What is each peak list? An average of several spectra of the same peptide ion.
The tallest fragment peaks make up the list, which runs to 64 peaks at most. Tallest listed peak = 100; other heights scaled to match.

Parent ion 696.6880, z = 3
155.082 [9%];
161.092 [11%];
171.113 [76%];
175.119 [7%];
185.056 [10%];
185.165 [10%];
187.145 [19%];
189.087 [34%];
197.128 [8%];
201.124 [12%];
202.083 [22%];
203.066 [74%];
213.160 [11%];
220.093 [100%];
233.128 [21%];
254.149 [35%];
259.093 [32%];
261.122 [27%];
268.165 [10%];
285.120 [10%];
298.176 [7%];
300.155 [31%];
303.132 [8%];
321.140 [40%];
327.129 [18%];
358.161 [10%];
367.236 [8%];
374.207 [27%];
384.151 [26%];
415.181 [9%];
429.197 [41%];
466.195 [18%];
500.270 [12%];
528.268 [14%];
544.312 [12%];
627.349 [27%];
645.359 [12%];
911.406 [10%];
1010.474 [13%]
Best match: GIEEVGPNN(deam)VPYIVATITSN [about even, 45%]; alternatively GIEEVGPN(deam)NVPYIVATITSN [about even, 40%]
Same sequence; the site is what is uncertain.
Protein: Tryptophanase (tnaA, P0A853) | Species: Escherichia coli
Explained peaks under the best match:
155.082 [9%] "int(GP)";
161.092 [11%] "int(TS-CO)";
171.113 [76%] "b2";
175.119 [7%] "?";
185.056 [10%] "?";
185.165 [10%] "int(IV-CO)";
187.145 [19%] "?";
189.087 [34%] "int(TS)";
197.128 [8%] "int(VP)";
201.124 [12%] "?";
202.083 [22%] "y2-H2O";
203.066 [74%] "y2-NH3";
213.160 [11%] "int(IV)";
220.093 [100%] "y2";
233.128 [21%] "int(PY-CO)";
254.149 [35%] "int(VGP)";
259.093 [32%] "int(EE)";
261.122 [27%] "int(PY)";
268.165 [10%] "?";
285.120 [10%] "?";
298.176 [7%] "?";
300.155 [31%] "b3";
303.132 [8%] "y3-H2O";
321.140 [40%] "y3";
327.129 [18%] "int(PNN(deam))";
358.161 [10%] "int(EEV)";
367.236 [8%] "?";
374.207 [27%] "int(PYI)";
384.151 [26%] "int(GPNN(deam))";
415.181 [9%] "int(EEVG)";
429.197 [41%] "b4";
466.195 [18%] "?";
500.270 [12%] "a5";
528.268 [14%] "b5";
544.312 [12%] "int(PYIVA)";
627.349 [27%] "?";
645.359 [12%] "int(PYIVAT)";
911.406 [10%] "b9";
1010.474 [13%] "b10"

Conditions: The sample derives from Escherichia coli. Fragmentation type: HCD.